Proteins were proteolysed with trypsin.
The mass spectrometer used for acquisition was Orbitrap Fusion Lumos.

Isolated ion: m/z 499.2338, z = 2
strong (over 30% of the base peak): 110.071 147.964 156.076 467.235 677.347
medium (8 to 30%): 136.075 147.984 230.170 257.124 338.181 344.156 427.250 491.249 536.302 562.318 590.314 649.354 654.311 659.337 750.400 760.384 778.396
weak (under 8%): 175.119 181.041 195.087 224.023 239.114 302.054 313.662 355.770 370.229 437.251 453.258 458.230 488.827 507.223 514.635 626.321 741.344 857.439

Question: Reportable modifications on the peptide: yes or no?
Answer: Yes; a TMT 6/10/11-plex tag on the N-terminus and oxidation on M2.

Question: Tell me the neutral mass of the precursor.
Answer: 996.453 Da, the result of (m/z minus 1.00728) times 2.

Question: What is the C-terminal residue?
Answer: Histidine (H)

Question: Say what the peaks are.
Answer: {"Imm-H": 110.071, "Imm-Y": 136.075, "y1": 156.076, "whole tag": 230.170, "y2-H2O": 239.114, "y2": 257.124, "y3": 344.156, "b2-CH4SO": 370.229, "b3-CH4SO": 427.250, "parent-CH4SO^2": 467.235, "b3": 491.249, "y4": 507.223, "b4-CH4SO": 590.314, "a4": 626.321, "b4": 654.311, "b5-CH4SO": 677.347, "b5": 741.344, "b6-CH4SO": 778.396}

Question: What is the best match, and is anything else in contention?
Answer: [TMT6plex]-GM[Oxidation]GYSTH
Probability: 0.98
Other candidates: none found

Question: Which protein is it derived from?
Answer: NEDD8 ultimate buster 1 (NUB1, A0A8C0QI65), residues 446 to 452.